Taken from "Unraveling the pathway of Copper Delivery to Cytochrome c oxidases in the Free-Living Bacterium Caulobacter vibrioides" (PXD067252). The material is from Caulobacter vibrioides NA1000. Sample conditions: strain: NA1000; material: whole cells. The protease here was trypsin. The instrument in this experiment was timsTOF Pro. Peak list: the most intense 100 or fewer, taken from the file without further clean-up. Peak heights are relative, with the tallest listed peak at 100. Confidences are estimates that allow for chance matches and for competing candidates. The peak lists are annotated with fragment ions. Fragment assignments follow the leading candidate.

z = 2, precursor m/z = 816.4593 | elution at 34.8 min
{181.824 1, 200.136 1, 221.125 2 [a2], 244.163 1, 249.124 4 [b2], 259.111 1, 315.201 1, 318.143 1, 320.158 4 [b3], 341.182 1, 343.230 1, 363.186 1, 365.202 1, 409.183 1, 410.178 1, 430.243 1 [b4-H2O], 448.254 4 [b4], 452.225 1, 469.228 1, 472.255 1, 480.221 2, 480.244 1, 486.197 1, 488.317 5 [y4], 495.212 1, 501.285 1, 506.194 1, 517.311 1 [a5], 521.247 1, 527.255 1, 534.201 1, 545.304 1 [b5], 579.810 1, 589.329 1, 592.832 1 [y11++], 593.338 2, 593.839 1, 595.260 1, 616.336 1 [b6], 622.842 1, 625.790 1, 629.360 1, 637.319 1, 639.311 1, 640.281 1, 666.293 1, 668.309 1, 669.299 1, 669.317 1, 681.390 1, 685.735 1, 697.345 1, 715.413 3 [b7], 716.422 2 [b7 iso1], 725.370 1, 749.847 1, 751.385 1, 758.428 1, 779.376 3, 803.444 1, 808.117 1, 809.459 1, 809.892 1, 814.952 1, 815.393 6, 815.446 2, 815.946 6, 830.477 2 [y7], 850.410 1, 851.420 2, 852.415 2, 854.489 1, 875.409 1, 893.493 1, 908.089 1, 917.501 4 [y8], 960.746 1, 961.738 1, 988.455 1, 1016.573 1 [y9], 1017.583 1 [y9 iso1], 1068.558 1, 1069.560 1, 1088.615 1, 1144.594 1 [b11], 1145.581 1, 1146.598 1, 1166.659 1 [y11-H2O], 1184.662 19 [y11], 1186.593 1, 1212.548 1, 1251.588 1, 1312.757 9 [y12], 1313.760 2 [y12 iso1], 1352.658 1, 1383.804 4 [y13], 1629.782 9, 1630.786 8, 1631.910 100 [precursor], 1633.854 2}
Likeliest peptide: TFAKPAVSNLDLTVR
Confidence in the match: confident
Mods: none | Calculated mass: 1630.9043 Da | Precursor error: -0.1 ppm | Matched intensity: 67% | Bond coverage: 8 of 14 | Organism: Caulobacter vibrioides | Order not fixed by the main ion series: T1-F2, N9-D11, L12-R15
Likely co-fragmented peptide: AAHEAWLPGYMSAPK/2 at m/z 814.90, with y2 244.163, y3 315.201, b4 409.183, b5 480.221, y8 850.410